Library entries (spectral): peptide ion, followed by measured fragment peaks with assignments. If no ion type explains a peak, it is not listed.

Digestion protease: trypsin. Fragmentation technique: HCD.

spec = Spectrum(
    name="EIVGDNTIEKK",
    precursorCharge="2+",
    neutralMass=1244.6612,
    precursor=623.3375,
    peaks={130.09: (12, "y1-NH3"), 147.11: (16, "y1"), 157.10: (5, "VG internal"), 185.17: (23, "IV-CO internal"), 213.16: (17, "IV internal"), 215.14: (100, "a2"), 225.12: (8, "b2-H2O"), 243.13: (33, "b2"), 272.12: (6, "VGD internal"), 275.21: (17, "y2"), 386.24: (6, "y3-H2O"), 452.74: (5, "y8 2+"), 493.76: (5, "y9-NH3 2+"), 502.28: (15, "y9 2+"), 517.34: (6, "y4"), 614.33: (8, "precursor-H2O 2+"), 729.35: (5, "b7"), 732.43: (12, "y6"), 847.46: (7, "y7"), 887.45: (6, "y8-NH3"), 904.47: (62, "y8"), 1003.54: (49, "y9")}
)
ID confidence: confident

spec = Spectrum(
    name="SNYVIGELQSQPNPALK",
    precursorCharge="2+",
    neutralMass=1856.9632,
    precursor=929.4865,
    peaks={202.08: (64, "b2"), 283.14: (9, "NPA internal"), 337.15: (11, "a3"), 365.15: (100, "b3"), 428.29: (39, "y4"), 436.22: (11, "a4"), 464.21: (24, "b4"), 639.38: (61, "y6"), 854.47: (27, "y8"), 1095.62: (23, "y10"), 1281.69: (62, "y12"), 1394.76: (40, "y13")}
)
ID confidence: confident

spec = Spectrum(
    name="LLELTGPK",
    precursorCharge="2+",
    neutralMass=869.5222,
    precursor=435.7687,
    peaks={102.06: (3, "imm E"), 129.10: (17, "y1-H2O"), 130.09: (4, "y1-NH3"), 147.11: (7, "y1"), 155.08: (4, "GP internal"), 199.18: (74, "a2"), 215.14: (11, "LT internal"), 226.16: (7, "y2-H2O"), 227.18: (16, "b2"), 243.13: (7, "LE internal"), 244.17: (25, "y2"), 301.19: (30, "y3"), 402.23: (27, "y4"), 515.32: (20, "y5"), 626.35: (17, "y6-H2O"), 644.36: (100, "y6"), 757.44: (55, "y7")}
)
ID confidence: confident

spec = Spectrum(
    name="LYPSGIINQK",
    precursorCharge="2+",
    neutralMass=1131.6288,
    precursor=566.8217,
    peaks={129.10: (47, "y1-H2O"), 130.09: (19, "y1-NH3"), 136.08: (100, "imm Y"), 143.12: (11, "GI-CO internal"), 147.11: (38, "y1"), 157.10: (21, "PS-CO internal"), 171.11: (12, "GI internal"), 185.09: (12, "PS internal"), 243.11: (9, "NQ internal"), 249.16: (61, "a2"), 275.17: (7, "y2"), 277.15: (9, "b2"), 355.20: (14, "PSGI internal"), 389.22: (13, "y3"), 428.75: (34, "y8 2+"), 502.30: (11, "y4"), 672.41: (20, "y6"), 759.44: (52, "y7"), 856.49: (45, "y8")}
)
ID confidence: confident

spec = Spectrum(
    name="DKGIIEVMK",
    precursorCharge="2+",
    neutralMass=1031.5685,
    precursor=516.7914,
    peaks={129.10: (100, "y1-H2O"), 130.09: (14, "y1-NH3"), 147.11: (25, "y1"), 226.12: (16, "b2-H2O"), 244.13: (7, "b2"), 278.15: (11, "y2"), 377.22: (9, "y3"), 413.24: (6, "GIIE internal"), 414.24: (4, "b4"), 459.28: (5, "y8 2+"), 506.26: (7, "y4"), 619.35: (10, "y5"), 789.45: (27, "y7")}
)
ID confidence: confident